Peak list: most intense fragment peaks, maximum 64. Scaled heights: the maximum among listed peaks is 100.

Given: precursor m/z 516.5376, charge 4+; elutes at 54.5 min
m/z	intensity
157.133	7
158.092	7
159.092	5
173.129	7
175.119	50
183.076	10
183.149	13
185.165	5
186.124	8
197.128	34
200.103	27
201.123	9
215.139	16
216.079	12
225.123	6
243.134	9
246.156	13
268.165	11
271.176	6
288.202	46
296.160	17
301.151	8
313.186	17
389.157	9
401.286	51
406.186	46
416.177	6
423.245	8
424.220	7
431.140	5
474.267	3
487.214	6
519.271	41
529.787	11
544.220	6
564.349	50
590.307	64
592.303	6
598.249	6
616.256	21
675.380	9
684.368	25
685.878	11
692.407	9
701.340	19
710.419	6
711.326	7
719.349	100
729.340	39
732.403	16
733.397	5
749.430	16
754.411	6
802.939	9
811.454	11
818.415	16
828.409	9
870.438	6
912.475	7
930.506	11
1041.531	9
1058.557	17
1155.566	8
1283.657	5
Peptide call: ELAQPLKKNEYGQYLLR
Probability: 99%
Also possible: none found
Formula: C94H151N25O27 | Monoisotopic mass: 2062.1211 Da | From protein: Glucose-1-phosphate thymidylyltransferase (rmlA, P95778) | Precursor neutral mass: 2062.121 Da | Residues whose order the peaks leave open: E1-L2, A3-Q4, P5-K8, E10-Y11
Assigned peaks:
mz,ion
401.286,y3
564.349,y4
175.119,y1
288.202,y2
296.160,b3-H2O
313.186,int. LAQ
215.139,a2
732.403,y6-NH3
749.430,y6
811.454,y13 2+
675.380,y5-NH3
243.134,b2
802.939,y13-NH3 2+
692.407,y5
1041.531,y8
1155.566,y9
424.220,b4-H2O
158.092,y1-NH3
225.123,b2-H2O
754.411,y12-NH3 2+
710.419,int. PLKKNE
271.176,y2-NH3
Likely co-fragmented peptide: GKDDAELVEALC[Carbamidomethyl]AR [z=3] - b2 186.124, y2 246.156, b3 301.151, y3 406.186, b4 416.177, b5 487.214, y4 519.271, y5 590.307, b6 616.256, y6 719.349, b7 729.340, y7 818.415, b8 828.409

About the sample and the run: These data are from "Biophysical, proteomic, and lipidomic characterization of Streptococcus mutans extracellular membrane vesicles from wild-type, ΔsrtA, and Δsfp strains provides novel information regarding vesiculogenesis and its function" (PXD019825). The biological material was derived from Streptococcus mutans serotype C. Experimental condition: material: cytoplasmic membrane; medium: Terleckyj defined medium; genotype: srtA deletion. The protease used was trypsin. The mass spectrometer was Q Exactive HF.